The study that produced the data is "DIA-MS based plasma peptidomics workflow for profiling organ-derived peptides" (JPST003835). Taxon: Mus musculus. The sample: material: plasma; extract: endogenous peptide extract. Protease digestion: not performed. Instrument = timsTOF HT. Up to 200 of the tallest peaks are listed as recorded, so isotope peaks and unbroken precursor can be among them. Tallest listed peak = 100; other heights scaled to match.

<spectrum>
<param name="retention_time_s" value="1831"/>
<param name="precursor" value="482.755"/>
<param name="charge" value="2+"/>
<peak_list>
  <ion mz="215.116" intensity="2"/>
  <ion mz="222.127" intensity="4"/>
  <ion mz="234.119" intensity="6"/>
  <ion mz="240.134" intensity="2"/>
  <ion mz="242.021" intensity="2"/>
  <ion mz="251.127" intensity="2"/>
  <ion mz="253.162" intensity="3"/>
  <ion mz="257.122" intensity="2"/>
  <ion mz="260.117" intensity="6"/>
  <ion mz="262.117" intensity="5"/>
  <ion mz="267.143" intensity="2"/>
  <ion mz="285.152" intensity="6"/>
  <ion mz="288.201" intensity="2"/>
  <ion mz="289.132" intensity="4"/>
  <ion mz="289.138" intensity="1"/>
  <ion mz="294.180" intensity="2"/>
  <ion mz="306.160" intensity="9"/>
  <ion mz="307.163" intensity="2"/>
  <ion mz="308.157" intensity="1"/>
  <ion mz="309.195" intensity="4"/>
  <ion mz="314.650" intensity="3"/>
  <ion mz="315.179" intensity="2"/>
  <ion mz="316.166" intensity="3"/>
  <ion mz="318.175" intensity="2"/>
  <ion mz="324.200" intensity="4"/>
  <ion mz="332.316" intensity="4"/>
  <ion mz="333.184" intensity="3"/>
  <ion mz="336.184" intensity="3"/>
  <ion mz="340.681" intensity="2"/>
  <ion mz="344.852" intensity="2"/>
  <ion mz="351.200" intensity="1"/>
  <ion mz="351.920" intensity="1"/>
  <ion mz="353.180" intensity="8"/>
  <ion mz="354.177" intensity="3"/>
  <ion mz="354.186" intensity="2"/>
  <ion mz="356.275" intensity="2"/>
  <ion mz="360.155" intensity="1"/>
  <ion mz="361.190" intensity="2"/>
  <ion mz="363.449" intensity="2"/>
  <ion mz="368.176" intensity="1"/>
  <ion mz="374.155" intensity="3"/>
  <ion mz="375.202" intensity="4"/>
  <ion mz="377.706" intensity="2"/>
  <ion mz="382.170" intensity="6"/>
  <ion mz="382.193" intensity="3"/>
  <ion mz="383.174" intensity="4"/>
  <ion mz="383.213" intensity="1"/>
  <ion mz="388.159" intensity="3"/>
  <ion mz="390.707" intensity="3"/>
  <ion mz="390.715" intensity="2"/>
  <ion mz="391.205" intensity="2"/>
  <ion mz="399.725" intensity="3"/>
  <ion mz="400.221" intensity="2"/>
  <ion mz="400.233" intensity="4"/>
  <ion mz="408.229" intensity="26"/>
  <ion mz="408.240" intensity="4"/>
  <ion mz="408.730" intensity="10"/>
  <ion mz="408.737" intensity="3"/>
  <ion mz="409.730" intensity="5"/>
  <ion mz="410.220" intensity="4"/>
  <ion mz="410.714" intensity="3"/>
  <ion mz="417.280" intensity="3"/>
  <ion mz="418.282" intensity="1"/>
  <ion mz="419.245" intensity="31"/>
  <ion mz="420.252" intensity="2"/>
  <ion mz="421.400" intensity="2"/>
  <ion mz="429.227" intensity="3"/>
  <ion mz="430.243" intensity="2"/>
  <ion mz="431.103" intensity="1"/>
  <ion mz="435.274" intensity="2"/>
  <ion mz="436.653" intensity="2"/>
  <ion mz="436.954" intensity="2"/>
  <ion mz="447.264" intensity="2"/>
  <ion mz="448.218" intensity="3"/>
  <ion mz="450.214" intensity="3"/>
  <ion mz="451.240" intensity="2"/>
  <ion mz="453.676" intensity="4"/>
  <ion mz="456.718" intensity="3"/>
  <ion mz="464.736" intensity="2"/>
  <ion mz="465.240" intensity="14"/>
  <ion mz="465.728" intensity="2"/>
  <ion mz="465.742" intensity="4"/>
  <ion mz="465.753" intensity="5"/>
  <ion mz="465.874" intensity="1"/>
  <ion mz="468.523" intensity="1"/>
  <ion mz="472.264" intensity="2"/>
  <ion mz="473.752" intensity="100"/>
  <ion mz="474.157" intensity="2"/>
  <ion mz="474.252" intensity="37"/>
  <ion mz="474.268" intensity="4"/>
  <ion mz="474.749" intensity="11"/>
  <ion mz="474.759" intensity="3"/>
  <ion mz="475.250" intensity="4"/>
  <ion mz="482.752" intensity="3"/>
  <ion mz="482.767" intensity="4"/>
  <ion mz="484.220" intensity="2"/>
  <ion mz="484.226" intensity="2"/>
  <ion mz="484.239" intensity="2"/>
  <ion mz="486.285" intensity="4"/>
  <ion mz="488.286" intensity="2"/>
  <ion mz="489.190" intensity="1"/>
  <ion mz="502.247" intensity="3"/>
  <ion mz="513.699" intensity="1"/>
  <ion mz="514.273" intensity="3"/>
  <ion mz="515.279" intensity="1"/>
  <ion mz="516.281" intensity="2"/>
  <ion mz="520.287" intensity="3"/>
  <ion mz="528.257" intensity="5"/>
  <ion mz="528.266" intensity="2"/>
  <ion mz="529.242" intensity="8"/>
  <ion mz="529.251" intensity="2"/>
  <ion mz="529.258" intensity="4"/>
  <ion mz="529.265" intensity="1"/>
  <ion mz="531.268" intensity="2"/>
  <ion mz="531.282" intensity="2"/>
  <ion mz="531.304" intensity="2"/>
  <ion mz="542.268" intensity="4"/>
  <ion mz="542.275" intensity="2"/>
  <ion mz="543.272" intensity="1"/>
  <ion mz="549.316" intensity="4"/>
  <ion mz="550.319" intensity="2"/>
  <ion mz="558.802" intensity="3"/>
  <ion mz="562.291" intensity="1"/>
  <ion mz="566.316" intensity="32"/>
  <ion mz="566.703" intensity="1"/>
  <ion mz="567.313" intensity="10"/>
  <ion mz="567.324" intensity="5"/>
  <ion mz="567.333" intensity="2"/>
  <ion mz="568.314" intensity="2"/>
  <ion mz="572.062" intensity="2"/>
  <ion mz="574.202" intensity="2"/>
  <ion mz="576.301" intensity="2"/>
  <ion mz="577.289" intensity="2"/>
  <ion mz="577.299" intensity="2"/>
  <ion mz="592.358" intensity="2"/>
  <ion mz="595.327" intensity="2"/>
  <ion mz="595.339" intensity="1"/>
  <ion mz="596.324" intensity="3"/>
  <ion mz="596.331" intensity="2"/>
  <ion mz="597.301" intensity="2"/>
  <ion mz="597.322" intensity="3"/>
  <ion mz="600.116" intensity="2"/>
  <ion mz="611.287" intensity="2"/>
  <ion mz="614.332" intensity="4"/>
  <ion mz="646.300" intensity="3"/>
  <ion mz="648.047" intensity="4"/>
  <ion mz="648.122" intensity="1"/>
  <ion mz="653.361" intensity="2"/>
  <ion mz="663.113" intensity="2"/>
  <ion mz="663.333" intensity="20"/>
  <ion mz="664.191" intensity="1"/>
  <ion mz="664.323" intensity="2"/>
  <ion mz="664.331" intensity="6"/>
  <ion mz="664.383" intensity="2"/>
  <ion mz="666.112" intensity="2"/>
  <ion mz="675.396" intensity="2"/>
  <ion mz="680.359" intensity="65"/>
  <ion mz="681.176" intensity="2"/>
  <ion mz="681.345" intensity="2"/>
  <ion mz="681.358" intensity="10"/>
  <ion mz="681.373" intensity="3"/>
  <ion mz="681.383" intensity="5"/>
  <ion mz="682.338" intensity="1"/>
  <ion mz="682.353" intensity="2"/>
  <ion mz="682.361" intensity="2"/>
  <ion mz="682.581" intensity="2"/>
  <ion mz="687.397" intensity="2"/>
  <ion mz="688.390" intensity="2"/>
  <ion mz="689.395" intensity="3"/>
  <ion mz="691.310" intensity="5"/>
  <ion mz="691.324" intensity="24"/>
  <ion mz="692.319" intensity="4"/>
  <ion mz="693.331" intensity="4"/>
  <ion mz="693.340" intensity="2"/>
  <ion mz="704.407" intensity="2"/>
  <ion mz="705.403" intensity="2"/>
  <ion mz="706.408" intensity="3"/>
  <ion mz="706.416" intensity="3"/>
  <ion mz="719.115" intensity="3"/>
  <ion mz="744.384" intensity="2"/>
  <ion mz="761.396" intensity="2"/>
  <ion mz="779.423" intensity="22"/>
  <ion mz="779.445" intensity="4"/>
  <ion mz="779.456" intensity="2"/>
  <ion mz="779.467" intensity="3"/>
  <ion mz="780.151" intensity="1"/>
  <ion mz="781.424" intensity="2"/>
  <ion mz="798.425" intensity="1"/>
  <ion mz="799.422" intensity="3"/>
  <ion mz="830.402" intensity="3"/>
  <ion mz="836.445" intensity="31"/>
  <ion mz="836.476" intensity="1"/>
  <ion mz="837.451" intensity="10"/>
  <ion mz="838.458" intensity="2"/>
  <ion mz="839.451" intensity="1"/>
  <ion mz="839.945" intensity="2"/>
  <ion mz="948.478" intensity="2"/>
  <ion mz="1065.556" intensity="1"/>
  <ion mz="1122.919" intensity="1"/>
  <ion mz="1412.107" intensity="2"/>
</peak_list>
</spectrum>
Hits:
- QGVNFLRM (prob. 99%)
Modified residues: none
Explained intensity: 52%
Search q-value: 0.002
Neutral mass: 963.495 Da
Residues whose order the peaks leave open: none
Peaks accounted for: precursor-H2O²⁺ 473.752 | y5 680.359 | precursor-H2O²⁺ 13C 474.252 | y4 566.316 | y3 419.245 | y7 836.445 | b7²⁺ 408.229 | y6 779.423 | y5-NH3 663.333 | precursor-H2O²⁺ 13C2 474.749 | b7²⁺ 13C 408.730 | y5 13C 681.358 | y7 13C 837.451 | y2 306.160 | b5-NH3 529.242 | b3 285.152 | b4-NH3 382.170 | y5-NH3 13C 664.331 | b5-H2O 528.257 | y4 13C 567.324 | int. NF 262.117 | int. NFL 375.202 | y7-NH3²⁺ 410.220 | y2-NH3 289.132 | precursor-H2O²⁺ 13C3 475.250 | precursor²⁺ 482.752 | y2 13C 307.163 | y7 13C2 838.458 | int. NFLR 531.304 | y3 13C 420.252 | y5²⁺ 340.681 | b3-H2O 267.143 | int. VNF 361.190 | b7-NH3 798.425